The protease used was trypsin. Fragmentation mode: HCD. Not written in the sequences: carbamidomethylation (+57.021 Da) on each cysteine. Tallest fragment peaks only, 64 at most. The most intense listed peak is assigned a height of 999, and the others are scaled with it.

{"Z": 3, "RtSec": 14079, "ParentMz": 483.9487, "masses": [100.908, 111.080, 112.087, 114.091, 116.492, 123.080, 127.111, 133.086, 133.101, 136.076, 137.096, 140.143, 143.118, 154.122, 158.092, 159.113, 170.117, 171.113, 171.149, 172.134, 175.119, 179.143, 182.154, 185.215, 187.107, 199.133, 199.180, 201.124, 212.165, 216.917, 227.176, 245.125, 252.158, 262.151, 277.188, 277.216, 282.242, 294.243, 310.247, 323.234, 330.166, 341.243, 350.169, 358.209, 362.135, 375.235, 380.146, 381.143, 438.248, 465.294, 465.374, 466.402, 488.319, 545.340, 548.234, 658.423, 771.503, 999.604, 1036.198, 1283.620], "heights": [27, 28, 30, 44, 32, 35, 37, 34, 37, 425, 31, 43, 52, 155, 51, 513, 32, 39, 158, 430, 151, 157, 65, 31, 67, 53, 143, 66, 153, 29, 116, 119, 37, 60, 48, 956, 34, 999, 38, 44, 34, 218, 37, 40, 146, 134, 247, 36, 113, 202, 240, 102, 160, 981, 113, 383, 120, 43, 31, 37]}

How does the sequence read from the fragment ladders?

Converting the precursor at m/z 483.9487 (3+) to neutral mass gives 1448.824 Da.

y ladder (C-terminus first), start = water + proton (19.018):
y1 175.119: +156.101 = R
y2 262.151: +87.032 = S
y3 375.235: +113.084 = L/I
y4 488.319: +113.084 = L/I
y5 545.340: +57.021 = G
y6 658.423: +113.083 = L/I
y7 771.503: +113.080 = L/I
The last y ion falls 678.33 short of MH+, which corresponds to an unassigned stretch

The b-ion series, read from the N-terminus, with a start of 1.007 (one proton):
b2 187.107: +186.100 = perhaps S + V (order unknown)
b3 350.169: +163.062 = Y

Joining the ladders at b 350.169 and y 771.503: 329.17 = an unassigned stretch

These steps get as far as [186.100 Da]Y[329.17 Da]LLGLLSR, leaving the gaps open. Leu and Ile weigh the same, so both are written L.

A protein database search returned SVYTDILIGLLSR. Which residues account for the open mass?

The gap of 186.100 is SV, calculated 186.100.
The gap of 329.17 is TDI, calculated 329.159.
Its calculated mass is 1448.824 Da, and the precursor gives 1448.824.

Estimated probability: 99%
Fragment assignments:
mz,ion
175.119,y1
262.151,y2
375.235,y3
488.319,y4
545.340,y5
658.423,y6
771.503,y7
187.107,b2
350.169,b3
158.092,y1-NH3
245.125,y2-NH3
358.209,y3-NH3
548.234,b5-H2O
159.113,a2
330.166,internal TDI
362.135,internal YTD-H2O
380.146,internal YTD
112.087,immonium R-NH3
136.076,immonium Y